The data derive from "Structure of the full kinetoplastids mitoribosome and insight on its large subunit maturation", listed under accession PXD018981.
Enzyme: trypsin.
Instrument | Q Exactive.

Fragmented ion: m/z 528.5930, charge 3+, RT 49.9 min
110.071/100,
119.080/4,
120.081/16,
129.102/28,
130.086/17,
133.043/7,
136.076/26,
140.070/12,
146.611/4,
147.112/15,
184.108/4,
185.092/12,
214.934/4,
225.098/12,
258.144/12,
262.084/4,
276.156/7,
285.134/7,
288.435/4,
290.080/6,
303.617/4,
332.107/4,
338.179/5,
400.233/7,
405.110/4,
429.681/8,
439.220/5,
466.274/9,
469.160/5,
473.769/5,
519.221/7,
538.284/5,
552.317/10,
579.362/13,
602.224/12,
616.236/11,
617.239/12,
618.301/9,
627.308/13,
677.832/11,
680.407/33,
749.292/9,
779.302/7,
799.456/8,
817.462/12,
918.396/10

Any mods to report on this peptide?
Yes: carbamidomethylation on C4.

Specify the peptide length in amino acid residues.
Number of residues: 12.

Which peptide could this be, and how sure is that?
  QTTC(+57.02)EFHTIYRK (prob. 0.99)

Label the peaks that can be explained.
y1: 147.112
y3: 466.274
y4: 579.362
y5: 680.407
y6: 817.462
y9++: 627.308
y10++: 677.832
y1-H2O: 129.102
y1-NH3: 130.086
y6-H2O: 799.456
y6-H2O++: 400.233
y7-H2O++: 473.769
y8-H2O++: 538.284
y9-H2O++: 618.301
b5-H2O: 602.224
b6-H2O: 749.292
TC(+57.02) internal: 262.084
FH internal: 285.134
C(+57.02)E internal: 290.080
Imm-H: 110.071
Imm-F: 120.081
Imm-C(cam): 133.043
Imm-Y: 136.076

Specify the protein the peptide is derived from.
LysM domain-containing protein (C4B63_188g53, A0A2V2UPC4, Trypanosoma cruzi), residues 428 to 439 (not unique: other genes encoding it, 3).

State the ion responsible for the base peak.
m/z 110.071 = Imm-H; the immonium ion of histidine.

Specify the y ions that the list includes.
y1, y3, y4, y5, y6, y9 and y10.